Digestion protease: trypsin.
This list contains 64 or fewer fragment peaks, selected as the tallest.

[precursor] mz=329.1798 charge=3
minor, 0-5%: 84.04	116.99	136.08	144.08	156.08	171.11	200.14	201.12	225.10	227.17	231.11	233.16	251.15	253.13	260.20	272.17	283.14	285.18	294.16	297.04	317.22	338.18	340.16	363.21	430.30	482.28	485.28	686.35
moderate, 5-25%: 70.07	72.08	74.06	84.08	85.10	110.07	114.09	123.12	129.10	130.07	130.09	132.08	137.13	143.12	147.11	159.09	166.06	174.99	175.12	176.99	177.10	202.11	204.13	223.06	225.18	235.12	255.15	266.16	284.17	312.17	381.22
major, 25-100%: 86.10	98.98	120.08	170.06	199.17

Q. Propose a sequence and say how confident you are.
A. WLGFTPHK (99%)

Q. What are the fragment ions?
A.
mz,ion
147.11,y1
74.06,y1^2+
284.17,y2
381.22,y3
482.28,y4
686.35,y6
129.10,y1-H2O
130.09,y1-NH3
266.16,y2-H2O
363.21,y3-H2O
272.17,a2
70.07,Imm-P
84.08,Imm-K-NH3
86.10,Imm-L/I
110.07,Imm-H
120.08,Imm-F
159.09,Imm-W

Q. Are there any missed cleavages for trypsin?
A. It has none.